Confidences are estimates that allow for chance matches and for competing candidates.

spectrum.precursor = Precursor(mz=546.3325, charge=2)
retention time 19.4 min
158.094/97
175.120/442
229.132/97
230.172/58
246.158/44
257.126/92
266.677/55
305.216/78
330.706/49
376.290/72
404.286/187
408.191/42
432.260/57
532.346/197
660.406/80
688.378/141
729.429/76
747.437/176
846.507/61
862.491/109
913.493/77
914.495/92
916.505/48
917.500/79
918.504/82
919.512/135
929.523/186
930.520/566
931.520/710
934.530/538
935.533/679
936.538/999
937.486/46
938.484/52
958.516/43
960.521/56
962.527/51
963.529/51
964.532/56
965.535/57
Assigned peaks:
ion	m/z
y1 +R	175.120
y2 +A	246.158
y4 +SV	432.260
y6 +QQ	688.378
b1 +[TMTpro]-V	404.286
b2 +Q	532.346
b3 +Q	660.406
b4 +S	747.437
b5 +V	846.507
y1-NH3	158.094
y2-NH3	229.132
b4-H2O	729.429
a1	376.290
tag ion	305.216
Peptide: [TMTpro]-VQQSVAR, 99%
Modifications: a TMTpro tag on the N-terminus
Molecular formula: C40[13C]7H83N13[15N]2O14
Monoisotopic mass: 1090.6419 Da
Precursor mass error: +7.8 ppm
Bond coverage: 6 of 6
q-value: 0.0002
Protein: Pyridoxal phosphate homeostasis protein (Plpbp, Q9Z2Y8)
Residues: 24-30
Observed mass: 1090.650 Da
Stretches of unproven order: none

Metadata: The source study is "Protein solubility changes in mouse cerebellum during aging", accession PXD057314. Species sampled: Mus musculus. The study examines how protein solubility in mouse cerebellum changes with age, profiling soluble and insoluble (insolubilome) tissue fractions. Samples were pooled in one 18-plex TMT set, and each run is one basic pH reverse phase fraction of that pooled mix. Conditions of this sample: run type: fraction series; material: cerebellum; fraction: 54. The digestion used trypsin. Setup: Orbitrap Exploris 480, HCD.